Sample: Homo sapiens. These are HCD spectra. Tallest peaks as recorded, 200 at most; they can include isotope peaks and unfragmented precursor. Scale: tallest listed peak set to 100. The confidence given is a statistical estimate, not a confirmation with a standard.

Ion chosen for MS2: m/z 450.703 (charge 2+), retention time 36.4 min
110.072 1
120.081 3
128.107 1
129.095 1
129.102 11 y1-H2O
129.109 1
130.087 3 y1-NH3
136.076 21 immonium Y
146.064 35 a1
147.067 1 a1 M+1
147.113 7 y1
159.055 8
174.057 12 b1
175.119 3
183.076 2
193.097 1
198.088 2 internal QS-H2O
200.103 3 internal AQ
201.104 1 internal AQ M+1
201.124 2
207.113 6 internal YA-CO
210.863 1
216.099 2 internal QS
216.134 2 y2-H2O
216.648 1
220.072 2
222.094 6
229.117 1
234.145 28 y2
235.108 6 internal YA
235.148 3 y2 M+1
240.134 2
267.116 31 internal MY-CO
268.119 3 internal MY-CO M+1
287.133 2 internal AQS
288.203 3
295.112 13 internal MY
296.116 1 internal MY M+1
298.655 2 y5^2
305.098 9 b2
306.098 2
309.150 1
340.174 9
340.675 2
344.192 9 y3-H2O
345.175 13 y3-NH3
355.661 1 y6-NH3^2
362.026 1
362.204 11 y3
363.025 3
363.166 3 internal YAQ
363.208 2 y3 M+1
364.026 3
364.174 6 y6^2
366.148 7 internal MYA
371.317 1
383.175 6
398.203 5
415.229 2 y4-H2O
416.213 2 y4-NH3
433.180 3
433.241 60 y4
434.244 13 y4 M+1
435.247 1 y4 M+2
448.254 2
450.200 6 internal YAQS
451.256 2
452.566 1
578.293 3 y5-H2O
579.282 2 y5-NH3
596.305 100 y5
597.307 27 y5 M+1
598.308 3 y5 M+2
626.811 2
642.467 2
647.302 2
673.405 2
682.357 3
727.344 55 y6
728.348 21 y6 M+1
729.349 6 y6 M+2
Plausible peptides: {"(ac)-MMYAQSK": 0.99}
Modified residues: acetylation on the N-terminus
Elemental formula: C38H61N9O12S2
Theoretical neutral mass: 899.3881 Da
Intensity explained: 86%
Neutral mass: 899.391 Da